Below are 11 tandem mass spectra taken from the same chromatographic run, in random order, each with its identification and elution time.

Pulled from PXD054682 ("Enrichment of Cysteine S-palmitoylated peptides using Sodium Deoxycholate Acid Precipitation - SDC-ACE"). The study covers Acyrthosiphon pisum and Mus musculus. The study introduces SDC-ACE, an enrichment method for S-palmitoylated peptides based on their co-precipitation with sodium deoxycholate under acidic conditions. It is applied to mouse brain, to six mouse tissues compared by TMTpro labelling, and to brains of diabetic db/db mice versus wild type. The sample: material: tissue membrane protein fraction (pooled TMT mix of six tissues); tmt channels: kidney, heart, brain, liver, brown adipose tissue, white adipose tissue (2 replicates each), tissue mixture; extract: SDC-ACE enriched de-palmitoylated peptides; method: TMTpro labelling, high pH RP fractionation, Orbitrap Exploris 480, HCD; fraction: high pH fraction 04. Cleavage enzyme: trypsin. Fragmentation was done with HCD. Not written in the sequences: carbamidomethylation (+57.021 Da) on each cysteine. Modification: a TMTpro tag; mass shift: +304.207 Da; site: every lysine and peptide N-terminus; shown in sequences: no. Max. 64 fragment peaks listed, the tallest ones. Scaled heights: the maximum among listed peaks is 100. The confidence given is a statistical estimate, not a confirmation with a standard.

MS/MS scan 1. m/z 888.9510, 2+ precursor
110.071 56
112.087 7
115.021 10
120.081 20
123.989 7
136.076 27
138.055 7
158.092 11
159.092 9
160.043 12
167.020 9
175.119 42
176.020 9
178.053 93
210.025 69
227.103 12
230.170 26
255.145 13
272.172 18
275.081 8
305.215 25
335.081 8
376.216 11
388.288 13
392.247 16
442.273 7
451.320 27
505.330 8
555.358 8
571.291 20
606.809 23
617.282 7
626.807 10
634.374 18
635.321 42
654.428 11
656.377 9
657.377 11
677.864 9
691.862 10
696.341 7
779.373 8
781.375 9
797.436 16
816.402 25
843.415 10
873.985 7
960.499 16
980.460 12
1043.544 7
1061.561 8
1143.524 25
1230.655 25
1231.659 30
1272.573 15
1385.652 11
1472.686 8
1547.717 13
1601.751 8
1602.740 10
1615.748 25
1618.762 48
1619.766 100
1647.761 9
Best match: SLEYYTVACNPR 0.99
Ion assignments:
imm. R-17	112.087
imm. Y	136.076
y1-17	158.092
y1	175.119
y2-17	255.145
y2	272.172
intact tag	305.215
b1	392.247
b2	505.330
y5	617.282
b3	634.374
b4	797.436
b5	960.499
y8	980.460
b6-18	1043.544
y9	1143.524
b8	1231.659
y10	1272.573
y11	1385.652
Elution time: 64.5 minutes

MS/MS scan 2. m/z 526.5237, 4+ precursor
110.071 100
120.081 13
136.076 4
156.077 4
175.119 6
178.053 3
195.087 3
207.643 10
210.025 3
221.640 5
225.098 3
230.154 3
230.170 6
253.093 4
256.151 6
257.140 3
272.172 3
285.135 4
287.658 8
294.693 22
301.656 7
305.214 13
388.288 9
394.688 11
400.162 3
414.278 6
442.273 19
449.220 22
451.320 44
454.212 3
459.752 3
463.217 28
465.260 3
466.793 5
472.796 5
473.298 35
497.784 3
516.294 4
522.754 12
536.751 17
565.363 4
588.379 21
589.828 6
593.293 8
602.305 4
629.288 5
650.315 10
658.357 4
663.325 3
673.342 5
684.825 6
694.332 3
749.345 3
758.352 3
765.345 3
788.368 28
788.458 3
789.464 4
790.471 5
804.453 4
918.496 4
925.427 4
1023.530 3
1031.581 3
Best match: HCADHFLNSEHK 0.99
Ion assignments:
imm. H	110.071
imm. F	120.081
b1^2	221.640
internal-DH-28	225.098
internal-DH	253.093
internal-HF-28	257.140
internal-HF	285.135
y2^2	294.693
b2^2	301.656
intact tag	305.214
b4^2	394.688
internal-DHF	400.162
a1	414.278
b1	442.273
y1	451.320
b5-18^2	454.212
y5^2	459.752
b5^2	463.217
y6^2	516.294
b6^2	536.751
y2	588.379
y7^2	589.828
b7^2	593.293
b2	602.305
b8^2	650.315
y8^2	658.357
b3	673.342
b9-18^2	684.825
b10-18^2	749.345
b10^2	758.352
b4	788.368
y4	804.453
y5	918.496
b5	925.427
y6	1031.581
Elution time: 43.5 minutes

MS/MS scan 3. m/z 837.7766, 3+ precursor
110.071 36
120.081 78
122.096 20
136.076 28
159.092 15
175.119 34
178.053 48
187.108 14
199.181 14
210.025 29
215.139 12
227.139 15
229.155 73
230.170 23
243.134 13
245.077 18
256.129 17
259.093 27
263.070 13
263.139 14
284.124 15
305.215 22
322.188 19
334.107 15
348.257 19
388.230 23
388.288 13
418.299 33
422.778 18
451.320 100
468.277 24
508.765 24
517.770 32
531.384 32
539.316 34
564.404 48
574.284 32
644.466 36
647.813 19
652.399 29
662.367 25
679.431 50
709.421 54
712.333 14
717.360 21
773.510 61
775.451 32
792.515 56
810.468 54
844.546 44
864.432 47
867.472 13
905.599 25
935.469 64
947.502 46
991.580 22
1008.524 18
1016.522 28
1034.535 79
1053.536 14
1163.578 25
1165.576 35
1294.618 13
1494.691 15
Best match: LLLEAM[+15.9949]DELEVAFNNTNVR 0.99
Ion assignments:
imm. F	120.081
y1	175.119
intact tag	305.215
internal-AM[+15.9949]D	334.107
y3	388.230
b1	418.299
y9-18^2	508.765
y9^2	517.770
b2	531.384
b3	644.466
y6	717.360
b4	773.510
b5	844.546
y7	864.432
y8	935.469
b6	991.580
y9-18	1016.522
y9	1034.535
y10	1163.578
Elution time: 94.0 minutes

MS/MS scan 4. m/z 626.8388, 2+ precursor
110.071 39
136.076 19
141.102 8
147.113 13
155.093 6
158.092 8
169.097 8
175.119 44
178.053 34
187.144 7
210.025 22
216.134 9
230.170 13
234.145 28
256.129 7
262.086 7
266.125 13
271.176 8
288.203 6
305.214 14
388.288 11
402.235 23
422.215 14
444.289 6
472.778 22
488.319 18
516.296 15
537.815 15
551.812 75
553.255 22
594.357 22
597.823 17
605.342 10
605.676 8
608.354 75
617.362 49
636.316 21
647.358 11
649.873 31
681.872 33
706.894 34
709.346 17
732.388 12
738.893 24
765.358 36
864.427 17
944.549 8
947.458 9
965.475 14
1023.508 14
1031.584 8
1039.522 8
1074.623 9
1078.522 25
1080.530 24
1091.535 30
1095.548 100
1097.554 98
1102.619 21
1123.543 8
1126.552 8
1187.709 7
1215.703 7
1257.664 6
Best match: SEDEVTLR 0.99
Ion assignments:
y1-17	158.092
y1	175.119
y2-17	271.176
y2	288.203
intact tag	305.214
y7-18^2	422.215
y4	488.319
y5	617.362
b3	636.316
y6	732.388
b4	765.358
b5	864.427
b6-18	947.458
b6	965.475
Elution time: 47.0 minutes

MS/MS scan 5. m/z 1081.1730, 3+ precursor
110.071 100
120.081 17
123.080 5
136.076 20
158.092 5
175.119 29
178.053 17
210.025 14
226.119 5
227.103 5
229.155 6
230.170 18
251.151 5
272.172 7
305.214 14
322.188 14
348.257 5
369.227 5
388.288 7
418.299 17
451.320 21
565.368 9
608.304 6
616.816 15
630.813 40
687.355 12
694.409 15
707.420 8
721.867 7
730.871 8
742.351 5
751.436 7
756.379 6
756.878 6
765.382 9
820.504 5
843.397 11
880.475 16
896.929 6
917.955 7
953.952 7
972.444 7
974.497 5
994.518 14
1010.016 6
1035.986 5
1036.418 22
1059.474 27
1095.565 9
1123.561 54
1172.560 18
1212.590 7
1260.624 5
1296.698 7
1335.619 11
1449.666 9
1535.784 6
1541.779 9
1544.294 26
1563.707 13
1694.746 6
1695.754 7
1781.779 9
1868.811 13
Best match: LFEGENEHLSSMNNYLSETYQEFR 0.99
Ion assignments:
imm. H	110.071
imm. F	120.081
imm. Y	136.076
y1-17	158.092
y1	175.119
y3^2	226.119
internal-HL	251.151
intact tag	305.214
y2	322.188
b1	418.299
b2	565.368
b8^2	630.813
b9^2	687.355
b3	694.409
b10-18^2	721.867
b10^2	730.871
y5	742.351
b4	751.436
b11-18^2	765.382
y6	843.397
b5	880.475
b13^2	896.929
b14^2	953.952
y7	972.444
b6	994.518
y8	1059.474
a7	1095.565
b7	1123.561
y9	1172.560
b8	1260.624
y10	1335.619
y11	1449.666
y12	1563.707
y13	1694.746
y13 iso1	1695.754
y14	1781.779
y15	1868.811
Elution time: 85.6 minutes

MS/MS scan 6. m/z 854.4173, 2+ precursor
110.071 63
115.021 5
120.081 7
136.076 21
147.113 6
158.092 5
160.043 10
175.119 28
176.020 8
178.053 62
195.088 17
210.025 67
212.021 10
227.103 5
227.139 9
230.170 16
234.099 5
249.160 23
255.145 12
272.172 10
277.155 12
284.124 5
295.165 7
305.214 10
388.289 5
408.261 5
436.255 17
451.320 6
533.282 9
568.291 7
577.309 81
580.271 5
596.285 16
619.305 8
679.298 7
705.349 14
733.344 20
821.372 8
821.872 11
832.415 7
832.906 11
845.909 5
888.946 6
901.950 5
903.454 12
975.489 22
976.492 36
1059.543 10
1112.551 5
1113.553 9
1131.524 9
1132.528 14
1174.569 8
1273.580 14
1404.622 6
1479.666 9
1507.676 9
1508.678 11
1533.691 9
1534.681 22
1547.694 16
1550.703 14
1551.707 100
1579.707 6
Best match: MCHPSVDGFTPR 0.99
Ion assignments:
imm. H	110.071
imm. F	120.081
y1-17	158.092
y1	175.119
y2-17	255.145
y2	272.172
intact tag	305.214
a1	408.261
b1	436.255
a2	568.291
y5	577.309
b2	596.285
a3	705.349
b3	733.344
precursor-17^2	845.909
y9	975.489
y10	1112.551
b7	1131.524
Elution time: 55.8 minutes

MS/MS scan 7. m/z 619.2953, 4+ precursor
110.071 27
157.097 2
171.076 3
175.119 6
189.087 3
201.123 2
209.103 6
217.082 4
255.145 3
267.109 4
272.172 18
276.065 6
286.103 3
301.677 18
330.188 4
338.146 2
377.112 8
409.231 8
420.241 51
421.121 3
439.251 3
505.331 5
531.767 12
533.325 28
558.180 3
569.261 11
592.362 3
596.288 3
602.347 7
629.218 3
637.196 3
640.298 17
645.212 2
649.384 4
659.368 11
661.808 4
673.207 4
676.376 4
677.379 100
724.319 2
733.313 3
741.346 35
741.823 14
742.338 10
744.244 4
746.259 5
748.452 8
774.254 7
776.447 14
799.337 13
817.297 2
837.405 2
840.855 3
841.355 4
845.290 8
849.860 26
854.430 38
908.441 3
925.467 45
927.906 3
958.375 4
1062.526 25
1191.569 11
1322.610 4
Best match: DLSGVTDCMEHALTACHPR 0.99
Ion assignments:
imm. H	110.071
internal-GV	157.097
y1	175.119
internal-TD-28	189.087
internal-LS	201.123
internal-HA	209.103
internal-TD	217.082
y2-17	255.145
internal-EH	267.109
y2	272.172
internal-DC	276.065
internal-EHA	338.146
internal-TDC	377.112
y3	409.231
b1	420.241
internal-CME	421.121
a2	505.331
y9^2	531.767
b2	533.325
internal-CMEH	558.180
y4	569.261
a3	592.362
y10^2	596.288
b3-18	602.347
y5	640.298
a4	649.384
b4-18	659.368
y11^2	661.808
b4	677.379
y6-17	724.319
y12-17^2	733.313
y6	741.346
y12^2	741.823
a5	748.452
b5	776.447
y13^2	799.337
y7-17	837.405
y14-18^2	840.855
y14-17^2	841.355
y14^2	849.860
y7	854.430
y8-17	908.441
y8	925.467
y16^2	927.906
y9	1062.526
y10	1191.569
y11	1322.610
Elution time: 75.7 minutes

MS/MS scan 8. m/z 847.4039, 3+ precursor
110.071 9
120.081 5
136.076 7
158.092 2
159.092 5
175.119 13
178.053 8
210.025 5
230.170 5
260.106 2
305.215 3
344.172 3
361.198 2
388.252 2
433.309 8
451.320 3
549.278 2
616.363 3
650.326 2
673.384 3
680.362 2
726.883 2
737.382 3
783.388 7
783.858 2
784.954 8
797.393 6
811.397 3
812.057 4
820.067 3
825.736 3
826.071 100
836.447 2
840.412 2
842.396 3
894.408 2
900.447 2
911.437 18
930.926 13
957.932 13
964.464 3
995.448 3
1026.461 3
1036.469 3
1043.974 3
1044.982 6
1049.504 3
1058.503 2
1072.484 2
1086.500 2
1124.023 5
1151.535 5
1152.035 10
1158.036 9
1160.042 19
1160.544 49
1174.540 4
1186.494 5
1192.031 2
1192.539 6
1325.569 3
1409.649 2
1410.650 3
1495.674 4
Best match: M[+15.9949]VEGYQGLRCDNFTTSWR 0.99
Ion assignments:
imm. F	120.081
imm. Y	136.076
y1-17	158.092
imm. W	159.092
y1	175.119
intact tag	305.215
y2-17	344.172
y2	361.198
y4	549.278
b3-64	616.363
y5	650.326
b4-64	673.384
b3	680.362
b4	737.382
y6	797.393
precursor-64^3	826.071
b5-64	836.447
y7-17	894.408
b5	900.447
y7	911.437
y15^2	930.926
y16^2	995.448
y8	1026.461
y17-17^2	1036.469
y17^2	1044.982
b17-18^2	1174.540
y9	1186.494
y10-17	1325.569
y12-17	1495.674
Elution time: 67.9 minutes

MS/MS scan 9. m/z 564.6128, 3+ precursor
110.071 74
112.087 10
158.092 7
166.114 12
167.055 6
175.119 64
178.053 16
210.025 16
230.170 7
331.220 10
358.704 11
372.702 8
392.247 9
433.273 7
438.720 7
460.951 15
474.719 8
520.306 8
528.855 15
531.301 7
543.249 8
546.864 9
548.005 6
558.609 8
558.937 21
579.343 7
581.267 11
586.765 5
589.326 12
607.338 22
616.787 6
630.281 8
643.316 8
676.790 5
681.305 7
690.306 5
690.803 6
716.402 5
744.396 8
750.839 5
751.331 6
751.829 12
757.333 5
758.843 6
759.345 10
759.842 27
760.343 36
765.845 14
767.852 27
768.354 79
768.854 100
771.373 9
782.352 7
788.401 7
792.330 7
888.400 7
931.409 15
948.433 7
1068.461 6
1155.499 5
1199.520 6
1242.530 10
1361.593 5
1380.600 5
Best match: QSSHCQEAERR 0.99
Ion assignments:
imm. H	110.071
imm. R-17	112.087
y1-17	158.092
y2^2	166.114
y1	175.119
y2	331.220
b4^2	372.702
b1	433.273
y7^2	474.719
b2	520.306
y4	531.301
y8^2	543.249
precursor-18^3	558.609
precursor-17^3	558.937
a3	579.343
b7^2	581.267
y9^2	586.765
b3-18	589.326
b3	607.338
b8^2	616.787
y10^2	630.281
y5-17	643.316
b9^2	681.305
a4	716.402
b4	744.396
b10-17^2	750.839
y6-17	771.373
y6	788.401
y7-17	931.409
y7	948.433
y8-17	1068.461
y9-17	1155.499
y10-17	1242.530
Elution time: 16.4 minutes

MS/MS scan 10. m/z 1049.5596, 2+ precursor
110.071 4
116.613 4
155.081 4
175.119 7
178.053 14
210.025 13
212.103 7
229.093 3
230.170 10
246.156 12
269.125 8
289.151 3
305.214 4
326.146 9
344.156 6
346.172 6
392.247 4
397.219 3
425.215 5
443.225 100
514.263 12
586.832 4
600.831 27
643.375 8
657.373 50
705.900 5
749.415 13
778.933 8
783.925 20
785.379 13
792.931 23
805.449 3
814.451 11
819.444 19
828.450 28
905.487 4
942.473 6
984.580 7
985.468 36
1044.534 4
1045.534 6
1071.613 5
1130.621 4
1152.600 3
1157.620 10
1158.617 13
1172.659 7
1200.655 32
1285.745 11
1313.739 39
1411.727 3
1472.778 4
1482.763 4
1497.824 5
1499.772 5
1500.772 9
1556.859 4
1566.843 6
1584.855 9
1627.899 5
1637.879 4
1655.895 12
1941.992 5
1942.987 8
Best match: SCKSELPSSAPGGGGV 0.99
Ion assignments:
internal-PG	155.081
internal-PGG	212.103
internal-GGGG	229.093
internal-PGGG	269.125
y4	289.151
intact tag	305.214
internal-PGGGG	326.146
y5	346.172
b1	392.247
y6	443.225
y7	514.263
b8^2	749.415
b9-18^2	783.925
y10	785.379
b9^2	792.931
b10-18^2	819.444
b10^2	828.450
b12^2	905.487
b3	984.580
b4	1071.613
a5	1172.659
b5	1200.655
a6	1285.745
b6	1313.739
b8	1497.824
a9	1556.859
b9-18	1566.843
b9	1584.855
a10	1627.899
b10-18	1637.879
b10	1655.895
Elution time: 57.5 minutes

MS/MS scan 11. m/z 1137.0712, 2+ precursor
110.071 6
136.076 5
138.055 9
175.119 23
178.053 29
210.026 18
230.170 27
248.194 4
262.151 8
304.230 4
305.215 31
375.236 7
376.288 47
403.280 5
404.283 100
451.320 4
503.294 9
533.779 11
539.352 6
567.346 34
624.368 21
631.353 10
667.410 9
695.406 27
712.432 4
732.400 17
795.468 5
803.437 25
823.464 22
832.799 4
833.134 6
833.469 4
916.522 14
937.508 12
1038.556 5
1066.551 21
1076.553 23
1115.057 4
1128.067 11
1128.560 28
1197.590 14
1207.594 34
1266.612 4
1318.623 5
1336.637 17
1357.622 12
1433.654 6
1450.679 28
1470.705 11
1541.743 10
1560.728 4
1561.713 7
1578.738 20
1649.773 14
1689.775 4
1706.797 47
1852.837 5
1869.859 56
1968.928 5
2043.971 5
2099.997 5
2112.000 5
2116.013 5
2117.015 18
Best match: VYGAQNEMCLATQQLSR 0.99
Ion assignments:
imm. Y	136.076
y1	175.119
y2	262.151
intact tag	305.215
y3	375.236
a1	376.288
b1	404.283
y4	503.294
a2	539.352
b2	567.346
b3	624.368
y5	631.353
a4	667.410
b4	695.406
y6	732.400
a5	795.468
y7	803.437
b5	823.464
y8	916.522
b6	937.508
a7	1038.556
b7	1066.551
y9	1076.553
precursor-18^2	1128.067
precursor-17^2	1128.560
b8	1197.590
y10	1207.594
y11-18	1318.623
y11	1336.637
b9	1357.622
y12-17	1433.654
y12	1450.679
b10	1470.705
b11	1541.743
y13-18	1560.728
y13-17	1561.713
y13	1578.738
y14	1649.773
y15-17	1689.775
y15	1706.797
y16-17	1852.837
y16	1869.859
Elution time: 72.5 minutes